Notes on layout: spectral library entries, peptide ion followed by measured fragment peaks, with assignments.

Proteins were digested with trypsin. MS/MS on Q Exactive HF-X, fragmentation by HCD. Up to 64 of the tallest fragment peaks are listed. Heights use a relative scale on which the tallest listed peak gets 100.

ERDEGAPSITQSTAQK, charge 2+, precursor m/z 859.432
101.072,6.5 "imm. Q"
129.104,15.0 "y1-H2O"
130.088,7.5 "y1-NH3"
147.115,21.9 "y1"
160.045,5.6
176.022,20.6
178.055,6.2
178.075,11.1
218.374,5.1
240.137,4.4
257.164,8.9 "y2-H2O"
258.147,19.7 "y2-NH3"
262.060,38.0
269.127,5.1 "b2-NH3"
275.175,21.4 "y2"
286.156,4.9 "b2"
300.924,6.2
346.213,15.9 "y3"
353.073,3.8
371.080,4.5
401.181,13.9 "b3"
417.369,7.1
417.428,4.1
447.262,13.8 "y4"
469.223,4.2 "b9-H2O++"
519.749,4.4 "b10-H2O++"
530.226,18.3 "b4"
534.292,18.6 "y5"
583.784,4.2 "b11-H2O++"
627.304,5.4 "b12-H2O++"
630.296,4.5 "a6"
640.279,3.7 "b6-H2O"
658.287,40.6 "b6"
662.359,8.0 "y6"
668.821,9.4
677.826,4.1 "b13-H2O++"
678.329,5.0 "b13-H2O++ isotope"
713.347,8.4 "b14-H2O++"
763.403,23.7 "y7"
786.388,6.4 "y15-NH3++"
794.916,16.7 "y15++"
795.406,16.3
818.918,7.3
837.425,9.3
841.418,9.2
842.381,12.6 "b8"
843.420,7.2
850.428,84.3 "prec-H2O++"
850.923,100.0 "prec-NH3++"
927.464,8.4 "a9"
955.459,29.2 "b9"
1056.512,13.8 "b10"
1060.576,30.0 "y10"
1137.554,49.1
1184.566,15.7 "b11"
1188.638,10.2 "y12"
1271.604,9.2 "b12"
1317.655,4.6
1372.639,12.2 "b13"
1415.700,5.8 "a14"
1432.694,3.9 "y14"
1443.685,23.5 "b14"
1571.760,13.3 "b15"
1589.755,3.9
Confidence in the match: 98%